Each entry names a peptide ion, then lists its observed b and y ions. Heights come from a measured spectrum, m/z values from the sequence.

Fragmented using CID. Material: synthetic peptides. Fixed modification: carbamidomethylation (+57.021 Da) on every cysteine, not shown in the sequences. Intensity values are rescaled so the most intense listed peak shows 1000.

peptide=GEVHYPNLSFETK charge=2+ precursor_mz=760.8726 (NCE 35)
248.160, 32 y2
286.140, 3 b3
342.161, 1 b6 2+
362.697, 1 y6 2+
377.203, 13 y3
423.199, 132 b4
499.241, 1 b9 2+
524.271, 29 y4
549.777, 18 y9 2+
572.775, 3 b10 2+
586.262, 487 b5
611.304, 48 y5
618.306, 344 y10 2+
637.296, 5 b11 2+
667.841, 298 y11 2+
683.315, 9 b6
687.820, 22 b12 2+
724.388, 22 y6
732.362, 26 y12 2+
797.358, 7 b7
838.430, 24 y7
910.442, 38 b8
935.483, 1000 y8
997.474, 21 b9
1098.547, 437 y9
1144.542, 24 b10
1235.605, 46 y10
1273.585, 112 b11
1334.674, 2 y11
1374.632, 27 b12

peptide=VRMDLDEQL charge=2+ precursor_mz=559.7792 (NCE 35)
256.177, 46 b2
260.160, 80 y2
308.168, 2 b5 2+
365.681, 29 b6 2+
387.217, 20 b3
389.203, 36 y3
430.203, 259 b7 2+
494.232, 1000 b8 2+
502.244, 47 b4
504.230, 83 y4
510.245, 9 y8 2+
615.328, 215 b5
617.314, 21 y5
730.355, 218 b6
732.341, 21 y6
859.398, 305 b7
863.382, 46 y7
987.456, 220 b8
1019.483, 2 y8

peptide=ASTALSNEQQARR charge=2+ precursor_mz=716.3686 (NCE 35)
260.124, 63 b3
331.161, 235 b4
331.220, 235 y2
394.212, 26 y6 2+
402.257, 72 y3
444.245, 118 b5
451.234, 170 y7 2+
494.750, 335 y8 2+
530.316, 124 y4
531.277, 53 b6
551.292, 348 y9 2+
586.810, 342 y10 2+
637.334, 376 y11 2+
645.320, 59 b7
658.374, 919 y5
680.850, 189 y12 2+
774.363, 233 b8
787.417, 81 y6
901.460, 97 y7
902.421, 83 b9
988.492, 156 y8
1030.480, 78 b10
1101.517, 89 b11
1101.576, 89 y9
1172.613, 21 y10
1257.618, 1000 b12
1273.661, 8 y11